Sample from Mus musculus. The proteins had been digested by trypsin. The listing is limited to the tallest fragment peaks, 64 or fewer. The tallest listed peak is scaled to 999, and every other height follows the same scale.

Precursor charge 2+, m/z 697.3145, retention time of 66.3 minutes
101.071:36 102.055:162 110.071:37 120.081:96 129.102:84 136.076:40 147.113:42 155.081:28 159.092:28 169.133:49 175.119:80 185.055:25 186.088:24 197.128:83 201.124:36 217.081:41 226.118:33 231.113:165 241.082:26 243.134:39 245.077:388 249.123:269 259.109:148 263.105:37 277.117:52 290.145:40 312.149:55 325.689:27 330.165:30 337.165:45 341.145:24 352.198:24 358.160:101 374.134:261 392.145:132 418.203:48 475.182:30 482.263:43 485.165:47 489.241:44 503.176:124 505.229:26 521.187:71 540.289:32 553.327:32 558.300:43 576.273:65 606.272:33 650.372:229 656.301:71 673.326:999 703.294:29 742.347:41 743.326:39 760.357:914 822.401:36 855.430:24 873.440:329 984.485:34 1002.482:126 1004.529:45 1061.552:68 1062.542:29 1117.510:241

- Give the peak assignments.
  290.145 y2 | 418.203 y3 | 489.241 y4 | 576.273 y5 | 673.326 y6 | 337.165 y6^2+ | 760.357 y7 | 873.440 y8 | 1002.482 y9 | 1117.510 y10 | 277.117 b2 | 392.145 b3 | 521.187 b4 | 656.301 y6-NH3 | 742.347 y7-H2O | 743.326 y7-NH3 | 855.430 y8-H2O | 259.109 b2-H2O | 374.134 b3-H2O | 503.176 b4-H2O | 703.294 b6-H2O | 102.055 a1 | 249.123 a2 | 201.124 internal-LS | 217.081 internal-DE-CO | 243.134 internal-EL | 245.077 internal-DE | 330.165 internal-ELS | 358.160 internal-DEL | 505.229 internal-FDEL | 540.289 internal-PSAQR | 101.071 imm(Q) | 120.081 imm(F)

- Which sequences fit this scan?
  EFDELSPSAQRD
Match confidence: very strong, 99%

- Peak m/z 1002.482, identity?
  The ion at m/z 1002.482 is y9, corresponding to the last 9 residues (ELSPSAQRD), charge 1+.